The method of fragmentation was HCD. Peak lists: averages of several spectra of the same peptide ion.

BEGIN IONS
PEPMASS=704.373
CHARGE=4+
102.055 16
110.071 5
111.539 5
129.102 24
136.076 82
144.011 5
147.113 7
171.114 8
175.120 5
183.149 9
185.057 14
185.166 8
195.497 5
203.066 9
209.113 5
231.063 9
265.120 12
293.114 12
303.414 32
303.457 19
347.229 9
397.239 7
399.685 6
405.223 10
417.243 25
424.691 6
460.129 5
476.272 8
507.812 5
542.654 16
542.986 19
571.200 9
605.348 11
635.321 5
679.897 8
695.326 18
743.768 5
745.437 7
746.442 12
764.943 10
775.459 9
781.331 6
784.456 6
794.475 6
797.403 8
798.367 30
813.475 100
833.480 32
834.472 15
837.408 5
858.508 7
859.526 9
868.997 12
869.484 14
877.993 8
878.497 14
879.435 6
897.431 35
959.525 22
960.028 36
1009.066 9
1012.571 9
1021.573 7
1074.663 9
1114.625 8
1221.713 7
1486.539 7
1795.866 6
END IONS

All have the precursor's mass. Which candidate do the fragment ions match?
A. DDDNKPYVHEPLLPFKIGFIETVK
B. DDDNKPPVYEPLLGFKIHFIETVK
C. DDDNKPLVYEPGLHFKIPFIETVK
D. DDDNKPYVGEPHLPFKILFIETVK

Select C (DDDNKPLVYEPGLHFKIPFIETVK). Totals of matched b and y ions: 7 for A, 6 for B, 19 for C and 6 for D.

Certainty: 99%
Ion assignments: 102.055 imm(E); 110.071 imm(H); 129.102 y1-H2O; 136.076 imm(Y); 147.113 y1; 171.114 internal GL; 203.066 a2; 231.063 b2; 265.120 internal YE-CO; 293.114 internal YE; 347.229 y3; 399.685 b7²⁺; 405.223 internal PGLH; 417.243 y7²⁺; 460.129 b4; 476.272 y4; 542.654 y14³⁺; 542.986 y14³⁺ isotope; 571.200 b5-NH3; 679.897 y11²⁺; 764.943 y13²⁺; 781.331 b7-NH3; 798.367 b7; 813.475 y14²⁺; 833.480 y7; 834.472 y7 isotope; 868.997 y15-H2O²⁺; 869.484 y15-NH3²⁺; 877.993 y15²⁺; 878.497 y15²⁺ isotope; 879.435 b8-H2O; 897.431 b8; 959.525 y16²⁺; 960.028 y16²⁺ isotope; 1009.066 y17²⁺; 1074.663 y9; 1221.713 y10